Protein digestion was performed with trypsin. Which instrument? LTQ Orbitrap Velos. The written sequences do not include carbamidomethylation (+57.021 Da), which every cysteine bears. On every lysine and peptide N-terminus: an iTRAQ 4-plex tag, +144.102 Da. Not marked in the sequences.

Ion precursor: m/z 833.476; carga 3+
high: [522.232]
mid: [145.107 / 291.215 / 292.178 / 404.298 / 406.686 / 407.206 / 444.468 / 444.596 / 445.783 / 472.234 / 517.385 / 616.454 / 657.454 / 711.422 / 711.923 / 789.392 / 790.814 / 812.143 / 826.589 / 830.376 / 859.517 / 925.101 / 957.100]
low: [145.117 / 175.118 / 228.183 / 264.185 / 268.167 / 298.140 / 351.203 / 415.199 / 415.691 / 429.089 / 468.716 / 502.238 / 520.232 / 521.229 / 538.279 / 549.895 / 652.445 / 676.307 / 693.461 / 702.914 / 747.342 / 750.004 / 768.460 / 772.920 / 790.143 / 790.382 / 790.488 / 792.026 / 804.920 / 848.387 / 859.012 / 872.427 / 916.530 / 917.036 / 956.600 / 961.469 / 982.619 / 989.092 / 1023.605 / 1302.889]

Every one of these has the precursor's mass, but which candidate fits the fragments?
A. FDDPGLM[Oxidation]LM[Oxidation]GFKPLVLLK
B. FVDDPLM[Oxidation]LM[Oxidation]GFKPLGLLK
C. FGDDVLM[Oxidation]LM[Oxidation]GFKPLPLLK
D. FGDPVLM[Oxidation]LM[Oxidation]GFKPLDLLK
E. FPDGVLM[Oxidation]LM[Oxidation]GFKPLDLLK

Choice A, FDDPGLM[Oxidation]LM[Oxidation]GFKPLVLLK. Per candidate, the matched b and y ions number 13 for A, 4 for B, 4 for C, 4 for D and 4 for E.

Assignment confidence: 99%
Annotation:
ion	m/z
a1	264.19
PGL internal	268.17
y1	291.22
b1	292.18
y2	404.30
b2	407.21
PGLM[Oxidation] internal	415.20
y3	517.39
b3	522.23
y7^2+	549.90
y4	616.45
b5	676.31
b6	789.39
precursor-CH4SO^3+	812.14
y6	826.59
b7-CH4SO	872.43
y15-CH4SO^2+	957.10
y15^2+	989.09
y9	1302.89